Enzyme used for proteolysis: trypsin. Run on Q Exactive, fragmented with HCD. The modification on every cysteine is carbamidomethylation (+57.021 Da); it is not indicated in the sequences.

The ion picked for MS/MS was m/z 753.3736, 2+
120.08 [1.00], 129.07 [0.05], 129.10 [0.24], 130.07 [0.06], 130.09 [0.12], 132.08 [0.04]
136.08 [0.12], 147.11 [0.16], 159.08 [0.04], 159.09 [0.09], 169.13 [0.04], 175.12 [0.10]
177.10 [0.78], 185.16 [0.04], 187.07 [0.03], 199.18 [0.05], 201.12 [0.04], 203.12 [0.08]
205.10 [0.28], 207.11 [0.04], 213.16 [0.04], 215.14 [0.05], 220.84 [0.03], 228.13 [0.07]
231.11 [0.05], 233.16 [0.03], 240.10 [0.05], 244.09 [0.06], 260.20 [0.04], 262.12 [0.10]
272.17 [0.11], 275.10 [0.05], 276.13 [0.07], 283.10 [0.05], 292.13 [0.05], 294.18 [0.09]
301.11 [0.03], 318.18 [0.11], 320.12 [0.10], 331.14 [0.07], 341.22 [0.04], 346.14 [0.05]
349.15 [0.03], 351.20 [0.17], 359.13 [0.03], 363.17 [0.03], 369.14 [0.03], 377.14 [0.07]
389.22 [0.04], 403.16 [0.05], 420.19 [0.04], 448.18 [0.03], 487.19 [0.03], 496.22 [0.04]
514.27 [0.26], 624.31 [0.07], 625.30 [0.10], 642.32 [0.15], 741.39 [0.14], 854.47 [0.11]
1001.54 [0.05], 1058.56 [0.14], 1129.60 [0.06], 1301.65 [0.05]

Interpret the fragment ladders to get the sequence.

The precursor m/z of 753.3736 at charge 2+ translates to a neutral mass of 1504.733 Da.

y series, C-terminal residue first, counted from water plus a proton (19.018):
y1 147.11: +128.09 = K
y2 294.18: +147.07 = F
y3 351.20: +57.02 = G
y4 514.27: +163.07 = Y
y5 642.32: +128.05 = Q
y6 741.39: +99.07 = V
y7 854.47: +113.08 = L/I
y8 1001.54: +147.07 = F
y9 1058.56: +57.02 = G
y10 1129.60: +71.04 = A
y12 1301.65: +172.05 = perhaps D + G (order unknown)
What is left from the last y ion to MH+: 204.09 = perhaps F + G (order unknown)

Take a proton (1.007) as the start and read the b series from the N-terminus:
b2 205.10: +204.09 = perhaps F + G (order unknown)
b3 262.12: +57.02 = G
b4 377.14: +115.02 = D
b5 448.18: +71.04 = A

These steps get as far as {204.09}GDAGFLVQYGFK, leaving the gaps open. Leu and Ile weigh the same, so both are written L.

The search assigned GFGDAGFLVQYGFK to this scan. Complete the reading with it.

204.09 = GF (calculated 204.090)
Total: 1504.735 Da calculated, 1504.733 Da from the precursor.

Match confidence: confident
Labelled peaks: 120.08 is imm(F), 129.07 is internal-AG, 129.10 is y1-H2O, 130.09 is y1-NH3, 136.08 is imm(Y), 147.11 is y1, 159.08 is internal-DA-CO, 177.10 is a2, 185.16 is internal-LV-CO, 187.07 is internal-DA, 205.10 is b2, 213.16 is internal-LV, 228.13 is internal-VQ, 244.09 is internal-GDA, 262.12 is b3, 276.13 is internal-AGF, 292.13 is internal-QY, 294.18 is y2, 301.11 is internal-GDAG, 318.18 is internal-GFL, 320.12 is internal-FGD, 341.22 is internal-LVQ, 349.15 is a4, 351.20 is y3, 359.13 is b4-H2O, 377.14 is b4, 389.22 is internal-AGFL, 420.19 is a5, 448.18 is b5, 487.19 is b6-H2O, 496.22 is internal-QYGF, 514.27 is y4, 625.30 is y5-NH3, 642.32 is y5, 741.39 is y6, 854.47 is y7, 1001.54 is y8, 1058.56 is y9, 1129.60 is y10, 1301.65 is y12